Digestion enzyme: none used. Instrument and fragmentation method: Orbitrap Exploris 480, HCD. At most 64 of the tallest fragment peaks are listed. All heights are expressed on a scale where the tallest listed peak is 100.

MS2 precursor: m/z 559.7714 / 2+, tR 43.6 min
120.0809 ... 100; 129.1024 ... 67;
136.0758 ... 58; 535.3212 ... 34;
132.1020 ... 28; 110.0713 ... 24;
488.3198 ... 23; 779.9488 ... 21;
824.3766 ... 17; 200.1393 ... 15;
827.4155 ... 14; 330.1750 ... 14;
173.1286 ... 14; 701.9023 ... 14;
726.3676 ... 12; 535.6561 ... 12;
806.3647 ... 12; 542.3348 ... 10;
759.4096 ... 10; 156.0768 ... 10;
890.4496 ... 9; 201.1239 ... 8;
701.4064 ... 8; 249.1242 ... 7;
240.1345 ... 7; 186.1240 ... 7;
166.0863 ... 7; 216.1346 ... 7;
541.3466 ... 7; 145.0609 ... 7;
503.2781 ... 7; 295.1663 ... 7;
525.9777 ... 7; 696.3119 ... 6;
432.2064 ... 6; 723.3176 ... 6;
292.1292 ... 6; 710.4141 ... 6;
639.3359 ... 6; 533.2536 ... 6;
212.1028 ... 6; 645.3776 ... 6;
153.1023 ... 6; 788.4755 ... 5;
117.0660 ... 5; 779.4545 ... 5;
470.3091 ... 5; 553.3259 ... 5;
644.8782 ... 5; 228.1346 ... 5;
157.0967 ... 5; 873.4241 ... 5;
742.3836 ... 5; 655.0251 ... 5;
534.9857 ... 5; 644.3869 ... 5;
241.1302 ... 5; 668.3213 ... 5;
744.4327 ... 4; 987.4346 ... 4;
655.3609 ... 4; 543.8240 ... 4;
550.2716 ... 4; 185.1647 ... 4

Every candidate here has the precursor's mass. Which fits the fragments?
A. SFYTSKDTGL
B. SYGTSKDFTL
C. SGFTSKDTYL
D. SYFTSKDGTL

(C)
b and y ions with a match: 2 for A, 2 for B, 9 for C and 2 for D.

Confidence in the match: 99%
Marked peaks: 120.0809 F immonium, 136.0758 Y immonium, 132.1020 y1, 824.3766 b8, 827.4155 y7, 726.3676 y6, 806.3647 b8-H2O, 145.0609 b2, 295.1663 y2, 432.2064 internal TSKD, 292.1292 b3, 639.3359 y5, 117.0660 a2, 987.4346 b9